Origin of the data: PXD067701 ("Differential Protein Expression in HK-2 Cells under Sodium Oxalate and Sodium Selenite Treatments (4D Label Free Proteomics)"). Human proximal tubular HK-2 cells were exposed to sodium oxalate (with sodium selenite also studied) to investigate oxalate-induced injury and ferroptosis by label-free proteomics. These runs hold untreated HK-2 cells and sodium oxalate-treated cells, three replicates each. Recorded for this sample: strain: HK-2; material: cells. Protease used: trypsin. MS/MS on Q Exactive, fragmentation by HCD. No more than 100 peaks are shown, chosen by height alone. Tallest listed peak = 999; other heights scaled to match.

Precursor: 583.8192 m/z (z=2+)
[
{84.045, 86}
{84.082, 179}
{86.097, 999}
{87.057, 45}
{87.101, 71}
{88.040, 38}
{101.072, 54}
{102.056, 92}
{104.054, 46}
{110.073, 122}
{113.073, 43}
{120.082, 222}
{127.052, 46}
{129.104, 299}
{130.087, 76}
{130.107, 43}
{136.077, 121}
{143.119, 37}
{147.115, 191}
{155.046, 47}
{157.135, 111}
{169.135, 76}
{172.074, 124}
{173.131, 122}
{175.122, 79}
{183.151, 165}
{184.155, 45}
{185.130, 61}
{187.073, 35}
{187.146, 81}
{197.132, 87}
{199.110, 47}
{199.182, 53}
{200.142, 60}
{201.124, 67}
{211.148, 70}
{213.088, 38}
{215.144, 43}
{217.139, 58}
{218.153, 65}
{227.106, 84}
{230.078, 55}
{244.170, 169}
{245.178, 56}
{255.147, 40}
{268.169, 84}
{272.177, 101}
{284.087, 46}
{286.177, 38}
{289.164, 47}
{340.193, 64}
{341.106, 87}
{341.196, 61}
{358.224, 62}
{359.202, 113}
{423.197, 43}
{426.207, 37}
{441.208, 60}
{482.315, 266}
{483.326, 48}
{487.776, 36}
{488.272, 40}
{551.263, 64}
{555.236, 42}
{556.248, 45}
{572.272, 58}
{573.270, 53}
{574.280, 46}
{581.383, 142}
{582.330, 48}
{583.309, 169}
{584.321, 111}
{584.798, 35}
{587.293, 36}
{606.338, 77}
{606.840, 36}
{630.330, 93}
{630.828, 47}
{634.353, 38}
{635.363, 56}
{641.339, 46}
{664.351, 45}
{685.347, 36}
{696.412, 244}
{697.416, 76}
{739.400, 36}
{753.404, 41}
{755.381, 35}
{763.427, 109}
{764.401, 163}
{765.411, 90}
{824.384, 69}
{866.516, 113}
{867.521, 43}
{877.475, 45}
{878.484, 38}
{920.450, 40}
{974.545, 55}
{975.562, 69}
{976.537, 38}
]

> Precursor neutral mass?
The neutral mass is 1165.624 Da, from (m/z − 1.00728) × 2.

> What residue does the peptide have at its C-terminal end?
That is arginine (R).

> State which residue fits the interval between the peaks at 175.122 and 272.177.
The gap equals 97.055 and corresponds to proline (P), which has a residue mass of 97.053.

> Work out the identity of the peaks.
ion	m/z
y1	175.122
y2	272.177
y4	482.315
y5	581.383
y6	696.412
y8	866.516
b2	172.074
y2-NH3	255.147
y6-NH3++	340.193
b2-NH3	155.046
b3-NH3	284.087
imm. E-H2O	84.045
imm. L/I	86.097
imm. N	87.057
imm. D	88.040
imm. E	102.056
imm. L/I iso1	87.101
y6 iso1	697.416
y8 iso1	867.521

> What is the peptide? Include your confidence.
GNEGIDVPIPR
Chance of being right: 99%
Next best: none found

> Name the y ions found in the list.
y1, y2, y4, y5, y6 and y8.